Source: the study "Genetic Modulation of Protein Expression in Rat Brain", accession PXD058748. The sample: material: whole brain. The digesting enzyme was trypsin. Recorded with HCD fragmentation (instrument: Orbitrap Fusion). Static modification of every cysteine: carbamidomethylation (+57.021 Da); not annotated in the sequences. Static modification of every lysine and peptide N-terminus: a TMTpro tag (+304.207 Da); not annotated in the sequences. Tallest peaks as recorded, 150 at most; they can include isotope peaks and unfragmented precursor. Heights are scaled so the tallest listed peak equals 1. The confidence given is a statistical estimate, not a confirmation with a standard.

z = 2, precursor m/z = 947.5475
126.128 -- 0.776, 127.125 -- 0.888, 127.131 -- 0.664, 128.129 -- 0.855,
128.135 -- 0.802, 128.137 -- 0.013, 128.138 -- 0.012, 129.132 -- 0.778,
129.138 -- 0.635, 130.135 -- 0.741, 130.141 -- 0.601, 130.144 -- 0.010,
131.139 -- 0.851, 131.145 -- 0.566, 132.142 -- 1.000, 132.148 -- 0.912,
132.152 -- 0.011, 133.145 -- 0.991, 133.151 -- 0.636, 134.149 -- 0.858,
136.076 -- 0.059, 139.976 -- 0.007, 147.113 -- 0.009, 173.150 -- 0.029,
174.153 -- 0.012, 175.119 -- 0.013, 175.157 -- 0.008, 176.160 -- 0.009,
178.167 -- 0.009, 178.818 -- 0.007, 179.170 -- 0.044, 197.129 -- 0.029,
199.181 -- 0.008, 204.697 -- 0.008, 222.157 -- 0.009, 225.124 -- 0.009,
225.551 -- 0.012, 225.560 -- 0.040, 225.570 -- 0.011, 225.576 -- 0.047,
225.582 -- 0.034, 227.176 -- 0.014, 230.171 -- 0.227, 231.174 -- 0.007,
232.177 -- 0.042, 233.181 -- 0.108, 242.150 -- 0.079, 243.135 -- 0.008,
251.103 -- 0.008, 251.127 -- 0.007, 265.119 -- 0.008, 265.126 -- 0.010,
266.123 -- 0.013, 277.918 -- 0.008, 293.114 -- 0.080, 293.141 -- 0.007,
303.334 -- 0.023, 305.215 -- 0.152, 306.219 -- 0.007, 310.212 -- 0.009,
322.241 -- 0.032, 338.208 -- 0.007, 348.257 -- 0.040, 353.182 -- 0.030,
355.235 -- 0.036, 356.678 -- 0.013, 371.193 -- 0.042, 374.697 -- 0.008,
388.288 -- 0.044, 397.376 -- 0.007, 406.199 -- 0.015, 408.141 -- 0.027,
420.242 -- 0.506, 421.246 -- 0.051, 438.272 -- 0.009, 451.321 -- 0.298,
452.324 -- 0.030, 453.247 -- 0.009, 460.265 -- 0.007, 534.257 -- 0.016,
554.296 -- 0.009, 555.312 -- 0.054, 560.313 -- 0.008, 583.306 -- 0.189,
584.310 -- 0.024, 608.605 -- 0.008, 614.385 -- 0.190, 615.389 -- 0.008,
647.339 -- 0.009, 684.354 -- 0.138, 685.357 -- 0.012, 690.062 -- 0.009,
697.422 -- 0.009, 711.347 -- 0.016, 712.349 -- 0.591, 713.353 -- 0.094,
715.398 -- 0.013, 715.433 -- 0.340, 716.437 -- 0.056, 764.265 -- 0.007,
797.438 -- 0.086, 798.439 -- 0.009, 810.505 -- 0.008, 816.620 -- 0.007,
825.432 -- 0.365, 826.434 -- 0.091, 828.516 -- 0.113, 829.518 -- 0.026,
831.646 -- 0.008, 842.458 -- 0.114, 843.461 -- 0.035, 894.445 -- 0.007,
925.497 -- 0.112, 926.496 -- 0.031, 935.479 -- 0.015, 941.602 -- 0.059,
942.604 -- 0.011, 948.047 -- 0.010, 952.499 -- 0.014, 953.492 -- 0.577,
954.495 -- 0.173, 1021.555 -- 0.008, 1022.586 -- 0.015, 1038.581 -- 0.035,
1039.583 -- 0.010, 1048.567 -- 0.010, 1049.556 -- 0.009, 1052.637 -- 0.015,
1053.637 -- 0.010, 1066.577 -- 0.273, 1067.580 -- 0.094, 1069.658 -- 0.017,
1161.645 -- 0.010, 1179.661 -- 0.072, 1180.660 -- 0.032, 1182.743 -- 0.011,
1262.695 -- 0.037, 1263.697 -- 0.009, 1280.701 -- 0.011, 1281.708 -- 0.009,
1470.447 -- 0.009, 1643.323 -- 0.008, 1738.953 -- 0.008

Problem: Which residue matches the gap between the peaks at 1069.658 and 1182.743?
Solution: That is a gap of 113.085, so it matches leucine or isoleucine (L/I) (residue mass 113.084).

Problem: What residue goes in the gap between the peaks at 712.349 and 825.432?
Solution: The spacing comes out at 113.083. That corresponds to leucine or isoleucine (L/I), residue mass 113.084.

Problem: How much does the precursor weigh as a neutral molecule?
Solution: Result 1893.080 Da; calc: (m/z − 1.00728) × 2.

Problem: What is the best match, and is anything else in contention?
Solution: DYELQLITYK - 99%

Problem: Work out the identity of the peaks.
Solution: 126.128 tag reporter, 127.125 tag reporter, 127.131 tag reporter, 128.129 tag reporter, 128.135 tag reporter, 128.137 tag reporter, 128.138 tag reporter, 129.132 tag reporter, 129.138 tag reporter, 130.135 tag reporter, 130.141 tag reporter, 130.144 tag reporter, 131.139 tag reporter, 131.145 tag reporter, 132.142 tag reporter, 132.148 tag reporter, 132.152 tag reporter, 133.145 tag reporter, 133.151 tag reporter, 134.149 tag reporter, 136.076 immonium Y, 199.181 internal LI-CO, 225.124 internal EL-H2O, 227.176 internal LI, 242.150 internal LQ, 243.135 internal EL, 265.119 internal TY, 293.114 internal YE, 305.215 cleaved tag, 306.219 cleaved tag iso1, 353.182 internal ELQ-H2O, 355.235 internal LQL, 371.193 internal ELQ, 406.199 internal YEL, 420.242 b1, 421.246 b1 iso1, 451.321 y1, 452.324 y1 iso1, 534.257 internal YELQ, 555.312 a2, 583.306 b2, 584.310 b2 iso1, 614.385 y2, 615.389 y2 iso1, 684.354 a3, 685.357 a3 iso1, 697.422 y3-H2O, 712.349 b3, 713.353 b3 iso1, 715.433 y3, 716.437 y3 iso1, 797.438 a4, 798.439 a4 iso1, 810.505 y4-H2O, 825.432 b4, 826.434 b4 iso1, 828.516 y4, 829.518 y4 iso1, 925.497 a5, 926.496 a5 iso1, 935.479 b5-H2O, 941.602 y5, 942.604 y5 iso1, 953.492 b5, 954.495 b5 iso1, 1038.581 a6, 1039.583 a6 iso1, 1048.567 b6-H2O, 1049.556 b6-NH3, 1052.637 y6-NH3, 1053.637 y6-NH3 iso1, 1066.577 b6, 1067.580 b6 iso1, 1069.658 y6, 1161.645 b7-H2O, 1179.661 b7, 1180.660 b7 iso1, 1182.743 y7, 1262.695 b8-H2O, 1263.697 b8-H2O iso1, 1280.701 b8, 1281.708 b8 iso1

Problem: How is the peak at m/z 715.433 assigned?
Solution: That's y3 at m/z 715.433, in other words the last 3 residues (TYK), charge 1+.